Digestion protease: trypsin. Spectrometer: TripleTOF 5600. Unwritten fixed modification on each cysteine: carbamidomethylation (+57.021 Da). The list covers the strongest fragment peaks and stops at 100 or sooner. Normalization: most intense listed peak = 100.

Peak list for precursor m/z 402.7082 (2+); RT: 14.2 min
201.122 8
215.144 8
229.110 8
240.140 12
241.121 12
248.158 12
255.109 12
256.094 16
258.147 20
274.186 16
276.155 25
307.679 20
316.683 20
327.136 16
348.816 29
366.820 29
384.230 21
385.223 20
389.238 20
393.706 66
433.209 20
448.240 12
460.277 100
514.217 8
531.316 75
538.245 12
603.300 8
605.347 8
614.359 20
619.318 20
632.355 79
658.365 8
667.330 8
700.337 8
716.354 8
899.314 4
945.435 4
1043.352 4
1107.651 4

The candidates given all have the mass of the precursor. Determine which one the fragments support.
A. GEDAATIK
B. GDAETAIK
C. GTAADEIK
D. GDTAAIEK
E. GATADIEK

The answer is D. Counting the matched b and y ions gives 0 for A, 2 for B, 1 for C, 6 for D and 2 for E.

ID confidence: secure
Ion assignments: 460.277: y4, 632.355: y6, 531.316: y5, 393.706: prec-H2O(2+), 276.155: y2, 258.147: y2-H2O, 307.679: y6-H2O(2+), 316.683: y6(2+), 389.238: y3, 614.359: y6-H2O, 256.094: b3-H2O, 327.136: b4-H2O